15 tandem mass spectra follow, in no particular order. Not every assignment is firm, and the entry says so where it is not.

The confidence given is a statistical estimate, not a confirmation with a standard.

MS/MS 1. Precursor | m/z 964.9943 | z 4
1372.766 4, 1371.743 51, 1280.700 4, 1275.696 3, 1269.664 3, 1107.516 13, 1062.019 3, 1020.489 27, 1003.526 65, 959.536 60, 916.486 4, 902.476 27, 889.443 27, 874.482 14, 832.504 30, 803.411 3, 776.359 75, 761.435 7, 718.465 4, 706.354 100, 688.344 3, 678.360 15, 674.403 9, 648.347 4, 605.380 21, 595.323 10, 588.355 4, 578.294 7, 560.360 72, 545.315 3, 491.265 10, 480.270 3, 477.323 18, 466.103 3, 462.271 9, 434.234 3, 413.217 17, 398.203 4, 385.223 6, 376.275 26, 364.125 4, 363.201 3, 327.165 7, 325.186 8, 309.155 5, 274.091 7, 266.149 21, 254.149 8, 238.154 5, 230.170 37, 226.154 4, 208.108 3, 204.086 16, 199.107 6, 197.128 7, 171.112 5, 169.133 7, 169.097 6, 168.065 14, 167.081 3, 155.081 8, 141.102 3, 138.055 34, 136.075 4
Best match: (+229.16)-SSSSQPVTPVS(+79.97)PVWSPGVAPTQPPAFPTSNPSK(+229.16) [60%]; alternatively (+229.16)-SSSSQPVTPVSPVWS(+79.97)PGVAPTQPPAFPTSNPSK(+229.16) [20%]; alternatively (+229.16)-SSSSQPVTPVSPVWSPGVAPT(+79.97)QPPAFPTSNPSK(+229.16) [10%]
Labelled peaks for the first candidate: y1 (376.275), y3 (560.360), y4 (674.403), y5 (761.435), y7 (959.536), y7²⁺ (480.270), y11 (1371.743), b3 (491.265), b4 (578.294), b5 (706.354), b6 (803.411), b7 (902.476), b8 (1003.526), b5-H2O (688.344), a5 (678.360), a7 (874.482), internal-AP-CO (141.102), internal-PG (155.081), internal-AP (169.097), internal-PV-CO (169.133), internal-VA (171.112), internal-PV (197.128), internal-TP (199.107), internal-PGV (254.149), internal-PPA (266.149), internal-PTQ-H2O (309.155), internal-QPV (325.186), internal-PTQ (327.165), internal-PVS(+79.97) (364.125), internal-APTQ (398.203), internal-PPAF (413.217), tag ion (230.170)

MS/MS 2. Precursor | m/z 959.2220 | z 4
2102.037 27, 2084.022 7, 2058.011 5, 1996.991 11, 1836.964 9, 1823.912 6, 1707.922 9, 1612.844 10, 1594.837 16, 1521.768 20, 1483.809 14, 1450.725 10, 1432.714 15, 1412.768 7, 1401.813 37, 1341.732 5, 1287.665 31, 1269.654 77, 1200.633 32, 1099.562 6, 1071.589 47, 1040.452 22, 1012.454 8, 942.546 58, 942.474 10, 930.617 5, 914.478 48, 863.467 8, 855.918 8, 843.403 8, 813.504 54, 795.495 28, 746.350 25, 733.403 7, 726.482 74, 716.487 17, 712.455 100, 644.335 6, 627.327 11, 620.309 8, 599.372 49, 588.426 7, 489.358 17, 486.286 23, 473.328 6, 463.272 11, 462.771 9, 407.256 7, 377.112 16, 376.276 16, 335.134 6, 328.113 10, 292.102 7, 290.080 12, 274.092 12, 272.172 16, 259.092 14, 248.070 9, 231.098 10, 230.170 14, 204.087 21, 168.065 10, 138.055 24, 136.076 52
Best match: (+229.16)-QQLLTEEESYALSC(+57.02)EIEAAADASTTS(+79.97)PK(+229.16)PR [99%]
Elemental formula: C154[13C]8H264N39[15N]2O61PS
Share of listed intensity explained: 67%
Labelled peaks: y2 (272.172), y4 (726.482), y9²⁺ (627.327), y14²⁺ (855.918), y15 (1823.912), b2 (486.286), b3 (599.372), b4 (712.455), b5 (813.504), b6 (942.546), b7 (1071.589), b8 (1200.633), b9 (1287.665), b10 (1450.725), b11 (1521.768), y11-H3PO4 (1341.732), y12-H3PO4 (1412.768), y13-H3PO4 (1483.809), y14-H3PO4 (1612.844), y15-H3PO4²⁺ (863.467), y18-H3PO4 (2102.037), b5-H2O (795.495), b9-H2O (1269.654), b10-H2O (1432.714), internal-TE (231.098), internal-SC(+57.02) (248.070), internal-EE (259.092), internal-C(+57.02)E (290.080), internal-SC(+57.02)E (377.112), imm Y (136.076), tag ion (230.170)

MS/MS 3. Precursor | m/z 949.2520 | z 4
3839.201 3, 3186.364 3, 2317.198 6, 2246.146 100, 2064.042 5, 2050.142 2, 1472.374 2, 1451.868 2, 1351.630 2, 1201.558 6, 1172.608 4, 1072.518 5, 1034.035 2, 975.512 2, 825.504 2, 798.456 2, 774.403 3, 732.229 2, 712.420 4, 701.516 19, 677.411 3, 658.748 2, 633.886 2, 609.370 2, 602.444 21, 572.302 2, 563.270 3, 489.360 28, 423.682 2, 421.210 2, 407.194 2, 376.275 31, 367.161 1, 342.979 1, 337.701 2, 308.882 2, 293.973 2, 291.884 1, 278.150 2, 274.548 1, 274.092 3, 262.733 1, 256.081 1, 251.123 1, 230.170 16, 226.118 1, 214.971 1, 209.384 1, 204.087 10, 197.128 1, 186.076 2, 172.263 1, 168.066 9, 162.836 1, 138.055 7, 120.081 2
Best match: (+229.16)-DMSPLSETEMALGK(+229.16)DVT(+79.97)PPPETEVVLIK(+229.16) [85%]
Elemental formula: C156[13C]12H281N33[15N]3O55PS2
Share of listed intensity explained: 69%
Labelled peaks: y1 (376.275), y2 (489.360), y3 (602.444), y4 (701.516), y10²⁺ (677.411), b3 (563.270), b15 (2064.042), b8-H2O (1072.518), b9-H2O (1201.558), b17-H3PO4 (2246.146), internal-PPPE (421.210), tag ion (230.170)

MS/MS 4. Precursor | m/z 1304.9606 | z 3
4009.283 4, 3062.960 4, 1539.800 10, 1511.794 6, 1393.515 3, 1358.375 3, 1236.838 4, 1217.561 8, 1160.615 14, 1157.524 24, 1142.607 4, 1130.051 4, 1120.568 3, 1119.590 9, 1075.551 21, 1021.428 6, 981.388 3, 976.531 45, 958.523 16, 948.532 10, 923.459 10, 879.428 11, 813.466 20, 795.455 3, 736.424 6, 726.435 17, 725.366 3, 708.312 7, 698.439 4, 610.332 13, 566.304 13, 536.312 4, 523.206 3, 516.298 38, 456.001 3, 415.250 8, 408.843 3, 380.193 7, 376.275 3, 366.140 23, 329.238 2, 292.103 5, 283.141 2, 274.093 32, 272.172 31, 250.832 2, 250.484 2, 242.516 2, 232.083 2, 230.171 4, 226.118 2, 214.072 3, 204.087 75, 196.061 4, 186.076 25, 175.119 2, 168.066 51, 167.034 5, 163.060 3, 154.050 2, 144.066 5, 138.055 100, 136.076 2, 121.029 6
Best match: (+229.16)-GGATPLSYPSPGPQPPGPSWTATFDPVPTDAPTS(+79.97)PR [80%]; alternatively (+229.16)-GGATPLSYPSPGPQPPGPSWTATFDPVPTDAPT(+79.97)SPR [10%]
Labelled peaks for the first candidate: y1 (175.119), y2 (272.172), y6 (708.312), y9 (1021.428), y11 (1217.561), b3 (415.250), b4 (516.298), b6 (726.435), b7 (813.466), b8 (976.531), b10 (1160.615), b14 (1539.800), y6-H3PO4 (610.332), y9-H3PO4 (923.459), y11-H3PO4 (1119.590), b7-H2O (795.455), b8-H2O (958.523), b10-H2O (1142.607), a6 (698.439), a8 (948.532), internal-GPQ (283.141), internal-PGPQ (380.193), imm Y (136.076), tag ion (230.171)

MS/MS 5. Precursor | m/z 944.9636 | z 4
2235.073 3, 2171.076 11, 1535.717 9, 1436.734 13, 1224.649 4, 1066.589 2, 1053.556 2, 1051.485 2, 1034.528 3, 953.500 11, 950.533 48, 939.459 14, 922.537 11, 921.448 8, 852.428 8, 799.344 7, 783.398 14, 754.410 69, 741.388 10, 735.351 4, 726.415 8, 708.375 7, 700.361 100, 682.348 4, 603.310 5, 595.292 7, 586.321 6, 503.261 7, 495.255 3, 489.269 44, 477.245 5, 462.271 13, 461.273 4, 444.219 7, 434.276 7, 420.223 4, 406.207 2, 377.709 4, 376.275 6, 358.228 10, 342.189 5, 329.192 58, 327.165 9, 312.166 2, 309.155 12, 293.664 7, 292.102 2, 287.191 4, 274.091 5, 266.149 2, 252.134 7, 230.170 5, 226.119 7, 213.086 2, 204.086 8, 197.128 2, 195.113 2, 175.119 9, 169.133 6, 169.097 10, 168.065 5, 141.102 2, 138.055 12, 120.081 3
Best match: (+229.16)-GAMPPAPVPAGTPAPPGPATMM(+15.99)PDGTLGLT(+79.97)PPTTER [45%]; alternatively (+229.16)-GAMPPAPVPAGTPAPPGPATM(+15.99)MPDGTLGLT(+79.97)PPTTER [40%]
Labelled peaks for the first candidate: y1 (175.119), y5 (603.310), y6 (700.361), y9 (1051.485), b1 (287.191), b2 (358.228), b3 (489.269), b4 (586.321), b6 (754.410), b8 (950.533), y6-H2O (682.348), y7-H3PO4 (783.398), y9-H3PO4 (953.500), y10-H3PO4 (1066.589), y12-H3PO4 (1224.649), y14-H3PO4 (1436.734), y22-H3PO4 (2235.073), a3 (461.273), a6 (726.415), a8 (922.537), internal-PA-CO (141.102), internal-PA (169.097), internal-PV-CO (169.133), internal-PP (195.113), internal-PV (197.128), internal-PD (213.086), internal-PAG (226.119), internal-PPG (252.134), internal-PPA (266.149), internal-PAGT (327.165), internal-PAPPG (420.223), internal-PPAPV (462.271), internal-PAGTPA (495.255), tag ion (230.170)

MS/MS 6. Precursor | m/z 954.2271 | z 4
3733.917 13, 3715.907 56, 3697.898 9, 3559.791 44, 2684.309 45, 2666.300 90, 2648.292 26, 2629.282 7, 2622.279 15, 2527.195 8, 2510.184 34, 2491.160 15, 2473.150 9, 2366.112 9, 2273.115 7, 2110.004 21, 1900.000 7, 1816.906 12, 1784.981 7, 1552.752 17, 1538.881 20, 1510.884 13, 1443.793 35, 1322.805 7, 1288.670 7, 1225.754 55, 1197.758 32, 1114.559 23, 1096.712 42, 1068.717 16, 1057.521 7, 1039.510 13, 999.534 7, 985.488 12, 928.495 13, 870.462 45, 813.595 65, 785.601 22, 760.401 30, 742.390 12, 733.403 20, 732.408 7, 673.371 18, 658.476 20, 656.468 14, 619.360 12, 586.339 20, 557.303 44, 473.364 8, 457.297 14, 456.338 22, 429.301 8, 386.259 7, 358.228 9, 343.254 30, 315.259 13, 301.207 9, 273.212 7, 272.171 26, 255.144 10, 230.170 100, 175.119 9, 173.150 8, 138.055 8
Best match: (+229.16)-LLK(+229.16)PGEEPSEYT(+79.97)DEEDTK(+229.16)DHNK(+229.16)QD [90%]; alternatively (+229.16)-LLK(+229.16)PGEEPS(+79.97)EYTDEEDTK(+229.16)DHNK(+229.16)QD [5%]
Elemental formula: C150[13C]16H262N35[15N]4O60P
Share of listed intensity explained: 46%
Labelled peaks for the first candidate: y3 (619.360), y4 (733.403), y5 (870.462), y6 (985.488), y8 (1443.793), y11 (1816.906), b1 (343.254), b2 (456.338), b3 (813.595), b6 (1096.712), b7 (1225.754), b8 (1322.805), b10 (1538.881), y17-H3PO4 (2491.160), b12-H3PO4 (1784.981), b13-H3PO4 (1900.000), b14-NH3 (2110.004), b16-H3PO4 (2273.115), a1 (315.259), a3 (785.601), a6 (1068.717), a7 (1197.758), a10 (1510.884), tag ion (230.170)

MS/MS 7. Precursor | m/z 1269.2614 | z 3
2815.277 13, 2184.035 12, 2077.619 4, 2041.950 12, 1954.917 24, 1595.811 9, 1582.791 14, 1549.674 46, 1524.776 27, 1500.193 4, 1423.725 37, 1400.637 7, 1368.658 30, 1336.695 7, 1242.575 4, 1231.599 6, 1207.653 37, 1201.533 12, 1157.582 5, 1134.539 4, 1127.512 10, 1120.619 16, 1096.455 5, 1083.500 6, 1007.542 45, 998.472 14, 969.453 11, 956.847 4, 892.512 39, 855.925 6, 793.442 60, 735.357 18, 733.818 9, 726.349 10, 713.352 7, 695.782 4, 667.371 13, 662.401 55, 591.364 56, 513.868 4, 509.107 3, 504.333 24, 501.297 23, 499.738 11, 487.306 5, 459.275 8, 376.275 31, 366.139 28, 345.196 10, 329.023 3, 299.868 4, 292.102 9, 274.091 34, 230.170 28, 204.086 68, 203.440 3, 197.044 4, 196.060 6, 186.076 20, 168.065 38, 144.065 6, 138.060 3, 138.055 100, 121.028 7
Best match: (+229.16)-DRPS(+79.97)ESDELQTIQEDSAATSESLDVMASQK(+229.16) [65%]; alternatively (+229.16)-DRPSES(+79.97)DELQTIQEDSAATSESLDVMASQK(+229.16) [30%]
Labelled peaks for the first candidate: y1 (376.275), y2 (504.333), y3 (591.364), y4 (662.401), y5 (793.442), y6 (892.512), y7 (1007.542), y8 (1120.619), y9 (1207.653), y10 (1336.695), y11 (1423.725), y12 (1524.776), y13 (1595.811), b1 (345.196), b2 (501.297), b7 (1096.455), b10²⁺ (733.818), y2-NH3 (487.306), b4-H3PO4 (667.371), b7-H3PO4 (998.472), b7-H3PO4²⁺ (499.738), b8-H3PO4 (1127.512), b10-H3PO4 (1368.658), b11-H2O (1549.674), b11-H3PO4²⁺ (735.357), b12-H3PO4 (1582.791), b13-H3PO4²⁺ (855.925), b15-H3PO4 (1954.917), b16-H3PO4 (2041.950), b18-H3PO4 (2184.035), tag ion (230.170)

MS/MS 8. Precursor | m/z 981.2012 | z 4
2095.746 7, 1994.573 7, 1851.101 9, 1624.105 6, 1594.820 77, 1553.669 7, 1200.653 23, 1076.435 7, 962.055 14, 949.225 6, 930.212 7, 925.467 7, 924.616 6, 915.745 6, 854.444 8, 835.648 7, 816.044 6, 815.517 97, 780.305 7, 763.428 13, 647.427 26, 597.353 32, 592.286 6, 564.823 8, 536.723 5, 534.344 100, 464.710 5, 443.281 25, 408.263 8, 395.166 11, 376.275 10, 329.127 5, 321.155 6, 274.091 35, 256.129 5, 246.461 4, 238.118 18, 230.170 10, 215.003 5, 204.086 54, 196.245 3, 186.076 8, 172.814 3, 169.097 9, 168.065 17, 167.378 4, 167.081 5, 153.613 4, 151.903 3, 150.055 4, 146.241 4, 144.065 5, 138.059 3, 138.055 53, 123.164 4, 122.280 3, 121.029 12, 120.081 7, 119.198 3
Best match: (+42.01)-AEPSAATQSHSISSSSFGAEPSAPGGGGS(+79.97)PGAC(+57.02)PALGTK(+229.16) [40%]
Labelled peaks: y1 (376.275), y3 (534.344), y4 (647.427), y6 (815.517), y6²⁺ (408.263), y10 (1200.653), y16-H3PO4 (1594.820), y19-H3PO4²⁺ (925.467), b16-NH3 (1553.669), internal-AP (169.097), internal-PSA-H2O (238.118), internal-PSA (256.129), internal-AC(+57.02)P (329.127), imm F (120.081), tag ion (230.170)

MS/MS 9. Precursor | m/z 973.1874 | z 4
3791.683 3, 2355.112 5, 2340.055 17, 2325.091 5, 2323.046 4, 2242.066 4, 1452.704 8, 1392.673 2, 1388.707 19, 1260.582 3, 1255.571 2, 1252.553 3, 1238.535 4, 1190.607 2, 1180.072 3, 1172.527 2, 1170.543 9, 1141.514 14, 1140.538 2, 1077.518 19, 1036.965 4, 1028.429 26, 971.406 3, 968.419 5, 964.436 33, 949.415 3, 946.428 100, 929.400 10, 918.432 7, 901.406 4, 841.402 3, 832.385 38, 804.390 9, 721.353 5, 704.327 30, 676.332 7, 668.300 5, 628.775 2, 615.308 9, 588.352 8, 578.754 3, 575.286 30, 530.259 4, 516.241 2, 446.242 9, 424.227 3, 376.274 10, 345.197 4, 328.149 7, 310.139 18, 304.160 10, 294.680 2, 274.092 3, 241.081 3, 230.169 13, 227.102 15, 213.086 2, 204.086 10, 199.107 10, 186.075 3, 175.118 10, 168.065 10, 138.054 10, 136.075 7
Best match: (+229.16)-DTEEQNPETVNWEDRPST(+79.97)PTILGYEVM(+15.99)EER [70%]; alternatively (+229.16)-DTEEQNPETVNWEDRPS(+79.97)TPTILGYEVM(+15.99)EER [20%]
Labelled peaks for the first candidate: y1 (175.118), y2 (304.160), y7 (971.406), y8 (1028.429), y9 (1141.514), y12 (1452.704), b1 (345.197), b2 (446.242), b3 (575.286), b4 (704.327), b5 (832.385), b6 (946.428), b8 (1172.527), b15²⁺ (1036.965), y4-CH4SO (516.241), y5-CH4SO (615.308), y8-CH4SO (964.436), y9-CH4SO (1077.518), y10-CH4SO (1190.607), y12-CH4SO (1388.707), b6-NH3 (929.400), b9-H2O (1255.571), b18-H3PO4 (2340.055), a4 (676.332), a5 (804.390), a6 (918.432), internal-PT (199.107), internal-PE (227.102), internal-PET-H2O (310.139), internal-PET (328.149), imm Y (136.075), tag ion (230.169)

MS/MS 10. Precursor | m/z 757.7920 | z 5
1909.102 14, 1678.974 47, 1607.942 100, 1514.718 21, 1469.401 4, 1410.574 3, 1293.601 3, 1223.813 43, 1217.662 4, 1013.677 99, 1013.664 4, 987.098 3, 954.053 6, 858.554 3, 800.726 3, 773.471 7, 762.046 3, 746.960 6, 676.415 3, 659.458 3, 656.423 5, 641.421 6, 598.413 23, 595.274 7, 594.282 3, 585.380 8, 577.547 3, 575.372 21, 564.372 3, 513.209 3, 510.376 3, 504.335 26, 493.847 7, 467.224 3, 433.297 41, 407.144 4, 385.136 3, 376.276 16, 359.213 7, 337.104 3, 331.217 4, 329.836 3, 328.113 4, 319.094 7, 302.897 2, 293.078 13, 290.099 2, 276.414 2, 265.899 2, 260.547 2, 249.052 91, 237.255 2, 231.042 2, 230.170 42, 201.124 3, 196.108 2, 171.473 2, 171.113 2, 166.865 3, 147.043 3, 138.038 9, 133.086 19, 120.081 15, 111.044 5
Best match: (+229.16)-ELLAK(+229.16)PIGPDDAIDALSSDFTC(+57.02)GS(+79.97)PTAAGK(+229.16) [70%]; alternatively (+229.16)-ELLAK(+229.16)PIGPDDAIDALSSDFT(+79.97)C(+57.02)GSPTAAGK(+229.16) [10%]; alternatively (+229.16)-ELLAK(+229.16)PIGPDDAIDALS(+79.97)SDFTC(+57.02)GSPTAAGK(+229.16) [10%]; alternatively (+229.16)-ELLAK(+229.16)PIGPDDAIDALSS(+79.97)DFTC(+57.02)GSPTAAGK(+229.16) [10%]
Labelled peaks for the first candidate: y1 (376.276), y2 (433.297), y3 (504.335), y4 (575.372), y5 (676.415), y6 (773.471), b1 (359.213), b3 (585.380), b4 (656.423), b5 (1013.677), b7 (1223.813), b10²⁺ (746.960), b11 (1607.942), b12 (1678.974), b14²⁺ (954.053), a1 (331.217), internal-IG (171.113), internal-LS (201.124), internal-SSD (290.099), internal-PDD (328.113), internal-GPDD (385.136), internal-PIGPDD (595.274), imm F (120.081), tag ion (230.170)

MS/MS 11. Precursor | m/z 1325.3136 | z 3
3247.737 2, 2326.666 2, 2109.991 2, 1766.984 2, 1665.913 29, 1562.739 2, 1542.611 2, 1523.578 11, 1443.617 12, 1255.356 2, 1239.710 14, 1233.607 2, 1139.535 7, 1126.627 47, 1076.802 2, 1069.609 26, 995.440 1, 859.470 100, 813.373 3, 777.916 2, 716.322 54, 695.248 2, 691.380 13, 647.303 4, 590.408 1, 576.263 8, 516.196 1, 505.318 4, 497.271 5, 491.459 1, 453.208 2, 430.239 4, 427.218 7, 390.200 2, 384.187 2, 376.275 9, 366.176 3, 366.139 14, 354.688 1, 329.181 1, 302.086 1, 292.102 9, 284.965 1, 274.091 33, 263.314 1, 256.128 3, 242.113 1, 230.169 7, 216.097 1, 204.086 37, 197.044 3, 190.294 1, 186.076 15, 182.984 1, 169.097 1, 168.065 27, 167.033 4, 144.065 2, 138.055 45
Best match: (+229.16)-C(+57.02)GEAS(+79.97)PPSAAC(+57.02)GSPASQLVATPSLELGPIPAGEEK(+229.16) [85%]
Elemental formula: C161[13C]8H276N41[15N]2O60PS2
Share of listed intensity explained: 63%
Labelled peaks: y1 (376.275), y2 (505.318), y4 (691.380), y6 (859.470), y6²⁺ (430.239), y8 (1069.609), y9 (1126.627), y10 (1239.710), y14 (1665.913), y15 (1766.984), b1 (390.200), b3 (576.263), b4 (647.303), b5-H3PO4 (716.322), b6-H3PO4 (813.373), b10-H3PO4 (1139.535), b13-H3PO4 (1443.617), b13-H2O (1523.578), b20-H3PO4 (2109.991), internal-PA (169.097), internal-SQ (216.097), internal-GSP (242.113), internal-PSA (256.128), internal-SQL (329.181), internal-PASQ (384.187), internal-PSLE (427.218), internal-PASQL (497.271), tag ion (230.169)

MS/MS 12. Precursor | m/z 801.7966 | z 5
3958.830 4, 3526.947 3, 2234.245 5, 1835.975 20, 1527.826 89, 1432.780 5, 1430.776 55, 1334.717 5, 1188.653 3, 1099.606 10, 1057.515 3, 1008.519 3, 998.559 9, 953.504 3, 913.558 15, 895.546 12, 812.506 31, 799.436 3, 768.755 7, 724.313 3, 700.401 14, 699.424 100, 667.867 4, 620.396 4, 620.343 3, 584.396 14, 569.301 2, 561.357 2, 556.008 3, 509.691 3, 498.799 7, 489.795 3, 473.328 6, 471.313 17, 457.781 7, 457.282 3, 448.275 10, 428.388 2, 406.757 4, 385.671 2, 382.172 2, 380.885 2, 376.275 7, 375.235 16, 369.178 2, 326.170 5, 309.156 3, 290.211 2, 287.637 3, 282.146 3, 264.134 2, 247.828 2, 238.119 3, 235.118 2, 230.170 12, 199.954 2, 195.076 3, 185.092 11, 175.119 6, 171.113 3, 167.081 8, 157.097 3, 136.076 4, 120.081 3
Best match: (+229.16)-IGALDLTTSSS(+79.97)PTTTTQSPAAS(+79.97)PPPHTGQIPLDLSR [30%]; alternatively (+229.16)-IGALDLTTSSSPTTTTQS(+79.97)PAAS(+79.97)PPPHTGQIPLDLSR [25%]
Labelled peaks for the first candidate: y1 (175.119), y3 (375.235), y6 (700.401), y9 (998.559), y10 (1099.606), y13 (1430.776), y14 (1527.826), b3 (471.313), b4 (584.396), b5 (699.424), b6 (812.506), b7 (913.558), y18-H3PO4 (1835.975), b7-H2O (895.546), internal-SP-CO (157.097), internal-SP-H2O (167.081), internal-SP (185.092), internal-PH (235.118), internal-PLD (326.170), tag ion (230.170)

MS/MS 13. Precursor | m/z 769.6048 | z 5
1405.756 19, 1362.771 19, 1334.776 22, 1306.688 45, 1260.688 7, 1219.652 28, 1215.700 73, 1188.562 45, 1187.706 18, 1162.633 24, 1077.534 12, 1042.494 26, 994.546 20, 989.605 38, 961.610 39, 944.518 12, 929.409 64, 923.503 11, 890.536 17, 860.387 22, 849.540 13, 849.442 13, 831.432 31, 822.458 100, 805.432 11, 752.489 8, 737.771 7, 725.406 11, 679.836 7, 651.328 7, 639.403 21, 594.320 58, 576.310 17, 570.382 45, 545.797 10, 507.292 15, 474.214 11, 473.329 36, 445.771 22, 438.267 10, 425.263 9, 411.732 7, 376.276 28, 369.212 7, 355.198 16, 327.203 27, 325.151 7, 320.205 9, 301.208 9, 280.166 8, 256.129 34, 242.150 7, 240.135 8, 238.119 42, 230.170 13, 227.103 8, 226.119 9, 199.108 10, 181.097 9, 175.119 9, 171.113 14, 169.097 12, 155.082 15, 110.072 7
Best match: (+229.16)-AHS(+79.97)SPASLQLGAVSPGTLTPTGVVSGPAATPTAQHLR [50%]; alternatively (+229.16)-AHSS(+79.97)PASLQLGAVSPGTLTPTGVVSGPAATPTAQHLR [45%]
Labelled peaks for the first candidate: y1 (175.119), y3 (425.263), y6 (725.406), y7 (822.458), y7²⁺ (411.732), y8 (923.503), y9 (994.546), y11 (1162.633), y12 (1219.652), y13 (1306.688), y14 (1405.756), b1 (301.208), b2 (438.267), b6 (860.387), b7²⁺ (474.214), b9 (1188.562), b10²⁺ (651.328), b11²⁺ (679.836), y7-NH3 (805.432), b3-H3PO4 (507.292), b4-H3PO4 (594.320), b7-H3PO4 (849.442), b7-H2O (929.409), b8-H2O (1042.494), b9-H3PO4²⁺ (545.797), b11-H3PO4 (1260.688), internal-PG (155.082), internal-PA (169.097), internal-LG (171.113), internal-TP-H2O (181.097), internal-TP (199.108), internal-GPA (226.119), internal-SPA-H2O (238.119), internal-PAA (240.135), internal-LQ (242.150), internal-SPA (256.129), internal-AVSP (355.198), internal-PASL (369.212), imm H (110.072), tag ion (230.170)

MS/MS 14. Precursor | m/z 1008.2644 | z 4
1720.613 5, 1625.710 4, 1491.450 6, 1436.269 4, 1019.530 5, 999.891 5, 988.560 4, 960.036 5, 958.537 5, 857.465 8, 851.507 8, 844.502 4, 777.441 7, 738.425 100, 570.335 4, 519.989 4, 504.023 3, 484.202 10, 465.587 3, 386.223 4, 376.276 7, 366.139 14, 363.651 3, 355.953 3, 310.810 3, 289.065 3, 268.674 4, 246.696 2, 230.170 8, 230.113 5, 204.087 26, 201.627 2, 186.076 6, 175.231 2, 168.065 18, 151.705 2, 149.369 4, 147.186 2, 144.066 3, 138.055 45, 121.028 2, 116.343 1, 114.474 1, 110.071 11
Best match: (+229.16)-SS(+79.97)PQLDPLRK(+229.16)S(+79.97)PTMEQAVQTASAHLPAPAAVGR [20%]; alternatively (+229.16)-SS(+79.97)PQLDPLRK(+229.16)SPTMEQAVQTAS(+79.97)AHLPAPAAVGR [10%]; alternatively (+229.16)-S(+79.97)SPQLDPLRK(+229.16)S(+79.97)PTMEQAVQTASAHLPAPAAVGR [5%]; alternatively (+229.16)-SS(+79.97)PQLDPLRK(+229.16)SPTMEQAVQT(+79.97)ASAHLPAPAAVGR [5%]
Labelled peaks for the first candidate: y4²⁺ (201.627), y6 (570.335), y8 (738.425), y9 (851.507), y10 (988.560), b2 (484.202), b2-H3PO4 (386.223), internal-ASA (230.113), imm H (110.071), tag ion (230.170)

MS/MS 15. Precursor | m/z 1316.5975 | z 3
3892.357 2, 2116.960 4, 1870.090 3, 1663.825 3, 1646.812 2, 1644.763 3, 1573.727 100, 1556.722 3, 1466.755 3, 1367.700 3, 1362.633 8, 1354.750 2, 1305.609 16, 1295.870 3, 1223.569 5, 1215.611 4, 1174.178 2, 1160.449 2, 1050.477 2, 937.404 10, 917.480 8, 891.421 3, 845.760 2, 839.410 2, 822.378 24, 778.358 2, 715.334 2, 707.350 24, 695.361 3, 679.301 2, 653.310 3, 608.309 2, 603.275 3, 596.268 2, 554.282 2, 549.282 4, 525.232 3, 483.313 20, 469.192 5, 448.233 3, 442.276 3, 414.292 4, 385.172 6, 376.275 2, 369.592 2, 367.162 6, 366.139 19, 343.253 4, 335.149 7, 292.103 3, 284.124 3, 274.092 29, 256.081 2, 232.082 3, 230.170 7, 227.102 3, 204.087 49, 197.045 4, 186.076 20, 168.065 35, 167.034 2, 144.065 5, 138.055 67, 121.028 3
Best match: (+229.16)-LAS(+79.97)PSGS(+79.97)TSSGLEVVAPEGTSAPGGGPGTLDDSATIC(+57.02)R [30%]; alternatively (+229.16)-LAS(+79.97)PS(+79.97)GSTSSGLEVVAPEGTSAPGGGPGTLDDSATIC(+57.02)R [20%]; alternatively (+229.16)-LAS(+79.97)PSGSTS(+79.97)SGLEVVAPEGTSAPGGGPGTLDDSATIC(+57.02)R [15%]; alternatively (+229.16)-LAS(+79.97)PSGST(+79.97)SSGLEVVAPEGTSAPGGGPGTLDDSATIC(+57.02)R [10%]
Labelled peaks for the first candidate: y2 (335.149), y3 (448.233), y4 (549.282), y6 (707.350), y7 (822.378), y8 (937.404), y12 (1305.609), y12²⁺ (653.310), y13 (1362.633), y16 (1573.727), y17 (1644.763), b1 (343.253), b2 (414.292), y11-NH3²⁺ (596.268), y16-H2O²⁺ (778.358), b3-H3PO4 (483.313), b7-H3PO4 (891.421), b15-H3PO4 (1663.825), internal-PE (227.102), internal-PEG (284.124), internal-PEGT (385.172), tag ion (230.170)

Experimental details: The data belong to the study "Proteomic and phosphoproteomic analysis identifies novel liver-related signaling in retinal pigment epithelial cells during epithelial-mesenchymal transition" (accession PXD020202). Sample species: Homo sapiens. The enzyme used for digestion was trypsin. Instrument | Q Exactive. Where isotope peaks gave a fragment's charge, it was converted to its singly charged m/z.